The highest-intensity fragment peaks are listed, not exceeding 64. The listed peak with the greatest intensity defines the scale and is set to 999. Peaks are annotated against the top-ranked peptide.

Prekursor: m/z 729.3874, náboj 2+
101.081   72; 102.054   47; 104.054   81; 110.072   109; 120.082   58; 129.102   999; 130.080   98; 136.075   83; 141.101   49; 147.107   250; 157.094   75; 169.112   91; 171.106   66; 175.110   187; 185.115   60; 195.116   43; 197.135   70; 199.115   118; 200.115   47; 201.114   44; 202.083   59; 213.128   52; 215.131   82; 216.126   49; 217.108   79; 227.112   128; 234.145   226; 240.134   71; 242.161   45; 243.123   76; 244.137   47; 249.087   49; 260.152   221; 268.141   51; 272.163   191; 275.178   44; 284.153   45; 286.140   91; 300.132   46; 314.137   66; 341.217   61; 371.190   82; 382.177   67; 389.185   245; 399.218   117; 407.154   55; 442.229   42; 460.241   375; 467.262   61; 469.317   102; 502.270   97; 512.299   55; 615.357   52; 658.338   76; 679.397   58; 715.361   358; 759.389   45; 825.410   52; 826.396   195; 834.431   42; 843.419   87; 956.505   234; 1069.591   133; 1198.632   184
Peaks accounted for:
m/z 234.145: y2
m/z 460.241: y4
m/z 658.338: y6
m/z 715.361: y7
m/z 843.419: y8
m/z 956.505: y9
m/z 1069.591: y10
m/z 1198.632: y11
m/z 389.185: b3
m/z 502.270: b4
m/z 615.357: b5
m/z 129.102: y1-H2O
m/z 442.229: y4-H2O
m/z 825.410: y8-H2O
m/z 826.396: y8-NH3
m/z 314.137: internal PES
m/z 102.054: imm. E
m/z 104.054: imm. M
Possible identities: {"MKEILQGPTPESK": "99%"}
PTMs: none
Chemical formula: C63H108N16O21S
Calculated mass: 1456.7596 Da
Mass error: +0.5 ppm
Bond coverage: 8 of 12
Precursor neutral mass: 1456.760 Da

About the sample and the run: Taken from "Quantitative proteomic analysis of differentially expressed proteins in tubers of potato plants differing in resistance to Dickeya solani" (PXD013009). Organism of origin: Solanum tuberosum. Sample conditions: material: tuber tissue. The protein sample was treated with trypsin for digestion. These spectra were measured on Q Exactive.